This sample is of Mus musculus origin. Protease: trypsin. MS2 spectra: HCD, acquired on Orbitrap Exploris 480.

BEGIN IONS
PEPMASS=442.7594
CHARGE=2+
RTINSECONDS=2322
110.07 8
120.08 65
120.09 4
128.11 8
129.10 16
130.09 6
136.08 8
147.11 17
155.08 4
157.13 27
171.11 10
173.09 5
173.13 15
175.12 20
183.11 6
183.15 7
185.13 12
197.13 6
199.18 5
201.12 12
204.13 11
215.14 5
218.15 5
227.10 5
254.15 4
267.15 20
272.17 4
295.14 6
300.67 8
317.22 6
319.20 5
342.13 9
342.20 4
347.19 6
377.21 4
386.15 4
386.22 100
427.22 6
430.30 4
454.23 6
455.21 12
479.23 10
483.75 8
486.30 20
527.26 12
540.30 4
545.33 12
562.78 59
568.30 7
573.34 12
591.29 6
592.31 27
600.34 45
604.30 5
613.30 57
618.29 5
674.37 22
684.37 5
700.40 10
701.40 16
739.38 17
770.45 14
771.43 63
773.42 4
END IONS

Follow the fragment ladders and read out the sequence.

The precursor at m/z 442.7594, charge 2+, has a neutral mass of 883.504 Da.

Start at 19.018 (water plus a proton) and follow the y series from the C-terminus:
y1 147.11: +128.09 = K
y2 204.13: +57.02 = G
y3 317.22: +113.09 = L/I
y4 430.30: +113.08 = L/I
y5 545.33: +115.03 = D
y6 674.37: +129.04 = E
y7 771.43: +97.06 = P
Last y ion to whole peptide (MH+): 113.08 = L/I

b ladder from the N-terminus, baseline proton = 1.007:
b(n) 455.21: +454.20 = a gap (residues unknown)
b(n) 568.30: +113.09 = L/I
Difference between MH+ less water and the last b ion: 298.20 = a gap (residues unknown)

The matching sequence is IPEDILGK, which has a calculated mass of 883.501 Da. The steps do not tell L from I, so the letters chosen there are not shown by the ladders.

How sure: 0.98
Explained peaks: 129.10 = y1-H2O, 130.09 = y1-NH3, 147.11 = y1, 183.15 = a2, 204.13 = y2, 317.22 = y3, 342.13 = internal PED, 377.21 = y7-H2O^2+, 386.22 = y7^2+, 427.22 = a4, 430.30 = y4, 455.21 = b4, 540.30 = a5, 545.33 = y5, 568.30 = b5, 674.37 = y6, 771.43 = y7